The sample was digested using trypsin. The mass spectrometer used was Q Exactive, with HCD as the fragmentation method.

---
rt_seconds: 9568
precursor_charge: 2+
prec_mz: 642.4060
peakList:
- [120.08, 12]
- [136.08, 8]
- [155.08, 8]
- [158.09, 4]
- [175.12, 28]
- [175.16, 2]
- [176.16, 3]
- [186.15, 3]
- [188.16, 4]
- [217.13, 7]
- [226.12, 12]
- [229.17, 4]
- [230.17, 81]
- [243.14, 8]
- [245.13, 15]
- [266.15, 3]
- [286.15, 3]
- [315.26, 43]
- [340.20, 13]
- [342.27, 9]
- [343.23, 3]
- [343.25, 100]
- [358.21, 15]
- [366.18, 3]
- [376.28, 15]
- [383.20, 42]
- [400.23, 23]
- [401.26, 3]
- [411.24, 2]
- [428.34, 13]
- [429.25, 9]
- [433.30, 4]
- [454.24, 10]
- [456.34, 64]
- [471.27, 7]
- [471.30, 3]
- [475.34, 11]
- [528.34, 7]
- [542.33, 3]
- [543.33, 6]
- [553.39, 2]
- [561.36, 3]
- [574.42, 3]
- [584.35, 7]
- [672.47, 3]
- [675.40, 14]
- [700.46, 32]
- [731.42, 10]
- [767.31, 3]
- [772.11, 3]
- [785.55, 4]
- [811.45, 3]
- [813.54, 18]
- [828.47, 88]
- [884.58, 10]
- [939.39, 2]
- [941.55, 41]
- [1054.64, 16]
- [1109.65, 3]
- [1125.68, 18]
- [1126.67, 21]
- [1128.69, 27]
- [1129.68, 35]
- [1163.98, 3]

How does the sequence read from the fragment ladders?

The precursor appears at m/z 642.4060 with charge 2+; its neutral mass is 1282.797 Da.

y series, read from the C-terminus, beginning at water plus a proton (19.018):
y1 175.12: +156.10 = R
y ion 400.23: +225.11 = possibly P + Q
y ion 471.27: +71.04 = A
y ion 584.35: +113.08 = L/I
y ion 731.42: +147.07 = F
y ion 828.47: +97.05 = P
y ion 941.55: +113.08 = L/I
Going from the last y ion to the whole peptide (MH+): 342.25 = L/I with the terminal +229.16

b ladder (N-terminus first), start = proton (1.007):
b1 343.25: +342.24 = L/I with the terminal +229.16
b2 456.34: +113.09 = L/I
b3 553.39: +97.05 = P
b4 700.46: +147.07 = F
b5 813.54: +113.08 = L/I
b6 884.58: +71.04 = A

Together the steps give [TMT6plex]-LLPFLA[225.11]R, with each open stretch written as its mass. L = Leu or Ile.

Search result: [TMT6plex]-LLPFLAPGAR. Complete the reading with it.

The gap of 225.11 is PGA, calculated 225.111.
Its calculated mass is 1282.796 Da, and the precursor gives 1282.797.

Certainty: 99%
Assigned peaks:
y1: 175.12
y4: 400.23
y5: 471.27
y6: 584.35
y7: 731.42
y8: 828.47
y9: 941.55
b1: 343.25
b2: 456.34
b3: 553.39
b4: 700.46
b5: 813.54
b6: 884.58
y1-NH3: 158.09
y3-NH3: 286.15
y4-NH3: 383.20
y5-NH3: 454.24
y8-NH3: 811.45
a1: 315.26
a2: 428.34
a4: 672.47
a5: 785.55
internal PG: 155.08
internal PF-CO: 217.13
internal APG: 226.12
internal PF: 245.13
internal LPF: 358.21
internal PFLA: 429.25
internal LPFL: 471.30
immonium F: 120.08
tag ion: 230.17